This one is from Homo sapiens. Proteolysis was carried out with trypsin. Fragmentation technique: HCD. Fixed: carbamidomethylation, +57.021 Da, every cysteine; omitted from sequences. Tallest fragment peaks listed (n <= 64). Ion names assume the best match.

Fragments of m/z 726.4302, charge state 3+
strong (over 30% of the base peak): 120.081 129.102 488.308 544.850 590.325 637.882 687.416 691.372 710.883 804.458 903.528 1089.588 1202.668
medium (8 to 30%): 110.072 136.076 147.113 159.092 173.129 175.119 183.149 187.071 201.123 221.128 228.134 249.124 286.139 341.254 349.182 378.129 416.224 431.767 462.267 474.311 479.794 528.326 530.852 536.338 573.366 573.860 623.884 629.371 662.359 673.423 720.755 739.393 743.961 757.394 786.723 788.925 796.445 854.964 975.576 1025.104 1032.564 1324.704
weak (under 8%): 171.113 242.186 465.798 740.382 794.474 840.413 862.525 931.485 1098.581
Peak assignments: H immonium at 110.072, int(LG) at 171.113, int(LS-CO) at 173.129, y1 at 175.119, int(GE) at 187.071, int(LS) at 201.123, int(LK) at 242.186, int(GEV) at 286.139, b3 at 341.254, y3 at 349.182, b7++ at 431.767, y4 at 462.267, b8-NH3++ at 479.794, b8++ at 488.308, b9-NH3++ at 536.338, b9++ at 544.850, b10++ at 573.366, y5 at 590.325, b11-NH3++ at 629.371, b11++ at 637.882, b12++ at 687.416, y6 at 691.372, p-NH3+++ at 720.755, b13++ at 743.961, b14++ at 794.474, y7 at 804.458, y15++ at 854.964, b7 at 862.525, y8 at 903.528, y9 at 1032.564, y10 at 1089.588, y11 at 1202.668
Leading candidate: KVLKHQQLLGEVLTQLSSR (0.99)
Modifications: none
Molecular formula: C96H169N29O28
Intensity explained: 65%
Bond coverage: 13 of 18
Source protein: Cullin-1 (CUL1, Q13616)
Protein positions: 723-741
Taxon: Homo sapiens
Order taken from the database: K1-L3, H5-Q7